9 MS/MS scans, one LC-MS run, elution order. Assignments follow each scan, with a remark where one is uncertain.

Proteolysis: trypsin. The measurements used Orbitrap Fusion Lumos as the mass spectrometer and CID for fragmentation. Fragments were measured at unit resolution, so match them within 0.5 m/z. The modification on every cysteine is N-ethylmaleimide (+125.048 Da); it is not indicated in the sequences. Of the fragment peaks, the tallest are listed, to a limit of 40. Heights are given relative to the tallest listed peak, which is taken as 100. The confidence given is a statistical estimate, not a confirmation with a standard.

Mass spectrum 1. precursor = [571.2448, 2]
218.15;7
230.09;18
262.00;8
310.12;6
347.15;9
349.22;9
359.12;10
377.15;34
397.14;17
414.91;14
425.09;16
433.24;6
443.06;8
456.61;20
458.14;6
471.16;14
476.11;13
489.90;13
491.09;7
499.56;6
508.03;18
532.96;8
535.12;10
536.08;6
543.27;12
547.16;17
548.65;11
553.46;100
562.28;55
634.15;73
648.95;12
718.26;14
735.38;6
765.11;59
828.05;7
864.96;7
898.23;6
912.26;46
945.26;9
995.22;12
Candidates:
* DNFMSAQ[+0.9840]EAK (prob. 0.98)
Molecular formula: C47H72N12O19S
Identified fragments:
218.15: y2
347.15: y3
476.11: y4
547.16: y5
634.15: y6
765.11: y7
912.26: y8
456.61: y8++
230.09: b2
377.15: b3
508.03: b4
995.22: b9
458.14: y4-H2O
359.12: b3-H2O
562.28: precursor-H2O++

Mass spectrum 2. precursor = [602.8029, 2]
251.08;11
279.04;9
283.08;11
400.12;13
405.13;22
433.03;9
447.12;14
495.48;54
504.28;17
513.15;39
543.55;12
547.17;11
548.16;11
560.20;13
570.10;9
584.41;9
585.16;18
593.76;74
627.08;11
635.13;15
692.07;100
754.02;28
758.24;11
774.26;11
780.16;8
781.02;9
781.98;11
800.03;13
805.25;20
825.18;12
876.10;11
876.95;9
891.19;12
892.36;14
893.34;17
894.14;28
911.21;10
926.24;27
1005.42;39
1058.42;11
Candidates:
* AQQ[+0.9840]ALGMVETR (prob. 0.90)
* AQ[+0.9840]QALGMVETR (prob. 0.05)
Molecular formula: C49H85N15O18S
Identified fragments (first sequence):
405.13: y3
504.28: y4
635.13: y5
692.07: y6
805.25: y7
1005.42: y9
400.12: b4
513.15: b5
570.10: b6
911.21: b9-H2O
593.76: precursor-H2O++

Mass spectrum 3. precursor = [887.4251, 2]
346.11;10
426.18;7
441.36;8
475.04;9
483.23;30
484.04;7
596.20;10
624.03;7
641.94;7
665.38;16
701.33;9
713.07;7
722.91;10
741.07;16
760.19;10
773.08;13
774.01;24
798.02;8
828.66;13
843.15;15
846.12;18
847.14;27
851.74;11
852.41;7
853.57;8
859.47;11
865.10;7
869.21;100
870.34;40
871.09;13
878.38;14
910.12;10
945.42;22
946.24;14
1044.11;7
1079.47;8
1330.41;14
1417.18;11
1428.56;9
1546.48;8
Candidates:
* VQTDGCVVSYIHGGGR isolated at M+1 (prob. 0.99)
Molecular formula: C75H117N23O25S
Identified fragments:
346.11: y4
483.23: y5
596.20: y6
846.12: y8
945.42: y9
665.38: y12++
722.91: y13++
426.18: b4-H2O
701.33: a6
946.24: y9 isotope

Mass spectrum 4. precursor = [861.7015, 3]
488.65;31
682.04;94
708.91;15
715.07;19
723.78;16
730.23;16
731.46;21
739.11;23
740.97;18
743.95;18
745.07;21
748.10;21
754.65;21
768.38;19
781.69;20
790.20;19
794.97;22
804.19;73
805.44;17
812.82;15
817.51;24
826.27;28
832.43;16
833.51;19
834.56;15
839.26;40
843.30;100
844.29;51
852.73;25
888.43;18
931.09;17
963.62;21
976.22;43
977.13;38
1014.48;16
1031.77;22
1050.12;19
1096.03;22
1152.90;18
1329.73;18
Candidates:
* DYLENGNISHSVNYPDCNMGSK isolated at M+1 (prob. 0.85)
Molecular formula: C108H160N30O40S2
Identified fragments:
976.22: y8
488.65: y8++
832.43: y14++
1031.77: y18++
1096.03: y19++
1152.90: y20++
1329.73: b12
804.19: b14++
852.73: b15++
794.97: b14-H2O++
843.30: b15-H2O++

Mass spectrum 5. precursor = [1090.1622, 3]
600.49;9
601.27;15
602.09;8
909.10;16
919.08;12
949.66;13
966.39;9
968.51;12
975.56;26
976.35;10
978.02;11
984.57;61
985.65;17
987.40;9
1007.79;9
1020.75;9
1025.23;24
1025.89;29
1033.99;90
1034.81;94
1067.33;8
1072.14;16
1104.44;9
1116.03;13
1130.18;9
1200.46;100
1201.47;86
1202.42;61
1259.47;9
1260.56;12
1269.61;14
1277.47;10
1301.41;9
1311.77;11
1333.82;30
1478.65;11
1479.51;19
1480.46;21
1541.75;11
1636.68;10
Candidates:
* MVGISFGDREDSADSEEAAVPETAAEPEAGTK isolated at M+2 (prob. 0.60)
Identified fragments:
1200.46: y12
987.40: y20++
1480.46: b14
984.57: b19++
1033.99: b20++
978.02: y20-H2O++
1277.47: b12-NH3
975.56: b19-H2O++
1025.23: b20-H2O++
1259.47: b25-H2O++
1201.47: y12 isotope

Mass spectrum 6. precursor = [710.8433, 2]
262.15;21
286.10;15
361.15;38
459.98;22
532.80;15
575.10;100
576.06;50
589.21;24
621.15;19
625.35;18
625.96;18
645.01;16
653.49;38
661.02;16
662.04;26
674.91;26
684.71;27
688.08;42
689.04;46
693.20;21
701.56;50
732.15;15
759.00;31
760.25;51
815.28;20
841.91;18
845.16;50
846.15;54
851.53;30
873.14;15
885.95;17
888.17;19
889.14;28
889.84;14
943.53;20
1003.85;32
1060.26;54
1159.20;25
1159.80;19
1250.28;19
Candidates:
* GLDMDEAIDVVSR isolated at M+1 (prob. 0.99)
Molecular formula: C58H98N16O23S
Identified fragments:
262.15: y2
361.15: y3
459.98: y4
575.10: y5
688.08: y6
759.00: y7
888.17: y8
625.35: y11++
286.10: b3
661.02: b6
732.15: b7
845.16: b8
701.56: precursor-H2O++
576.06: y5 isotope

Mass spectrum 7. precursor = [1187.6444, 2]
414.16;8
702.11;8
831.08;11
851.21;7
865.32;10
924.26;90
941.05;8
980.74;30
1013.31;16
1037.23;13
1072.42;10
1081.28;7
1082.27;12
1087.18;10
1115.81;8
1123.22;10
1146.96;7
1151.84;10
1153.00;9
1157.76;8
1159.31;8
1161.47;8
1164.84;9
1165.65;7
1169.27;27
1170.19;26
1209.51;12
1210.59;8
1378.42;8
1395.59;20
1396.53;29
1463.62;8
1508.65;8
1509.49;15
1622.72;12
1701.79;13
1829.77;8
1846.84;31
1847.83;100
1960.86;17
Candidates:
* NSVILPGALIGEGAHIENQVVDK isolated at M+1 (prob. 0.85)
Molecular formula: C104H173N29O34
Identified fragments:
702.11: y6
831.08: y7
1081.28: y9
1209.51: y11
1395.59: y13
1508.65: y14
1846.84: y18
924.26: y18++
980.74: y19++
1037.23: y20++
414.16: b4
865.32: b9
1164.84: b12
1378.42: y13-NH3
1829.77: y18-NH3
1165.65: b12 isotope
1210.59: y11 isotope

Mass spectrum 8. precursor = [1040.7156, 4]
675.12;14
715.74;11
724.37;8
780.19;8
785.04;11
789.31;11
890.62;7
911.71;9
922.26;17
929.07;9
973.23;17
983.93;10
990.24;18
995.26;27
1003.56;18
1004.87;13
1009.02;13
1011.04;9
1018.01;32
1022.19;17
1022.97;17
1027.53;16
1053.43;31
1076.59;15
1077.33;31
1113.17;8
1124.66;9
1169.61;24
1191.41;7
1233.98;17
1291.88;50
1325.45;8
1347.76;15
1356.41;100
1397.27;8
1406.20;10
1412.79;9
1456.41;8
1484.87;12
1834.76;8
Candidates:
* FLHVSTDEVYGSLEDENAYFYETTPYDPHSPYSASK isolated at M+1 (prob. 0.90)
Molecular formula: C189H260N42O65
Identified fragments:
973.23: y9
675.12: y12++
922.26: y16++
1077.33: y18++
1169.61: y20++
780.19: y20+++
1233.98: y21++
1291.88: y22++
1356.41: y23++
1412.79: y24++
1456.41: y25++
1484.87: y26++
990.24: y26+++
1191.41: b10
789.31: b14++
911.71: b16++
1406.20: b24++
1076.59: b19-H2O++
1397.27: b24-H2O++

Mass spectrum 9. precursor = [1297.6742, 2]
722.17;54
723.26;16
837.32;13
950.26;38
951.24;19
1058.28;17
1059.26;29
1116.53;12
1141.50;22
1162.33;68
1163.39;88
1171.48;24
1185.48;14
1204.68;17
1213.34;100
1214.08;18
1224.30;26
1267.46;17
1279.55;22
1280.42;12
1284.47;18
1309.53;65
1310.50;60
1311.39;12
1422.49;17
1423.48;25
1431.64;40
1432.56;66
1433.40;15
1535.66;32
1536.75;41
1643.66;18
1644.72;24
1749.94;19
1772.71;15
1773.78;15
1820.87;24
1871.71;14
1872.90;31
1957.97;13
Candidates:
* APGSPVAGHANVLIFPDLDAGN[+0.9840]IGYK (prob. 0.55)
* APGSPVAGHANVLIFPDLDAGNIGYK isolated at M+1 (prob. 0.30)
Identified fragments (first sequence):
1163.39: y11
1423.48: y13
1536.75: y14
1749.94: y16
1820.87: y17
1957.97: y18
1141.50: y22++
1185.48: y23++
1213.34: y24++
1058.28: b12
1171.48: b13
1284.47: b14
1431.64: b15
1643.66: b17
1871.71: b19
1204.68: y24-H2O++
1267.46: b14-NH3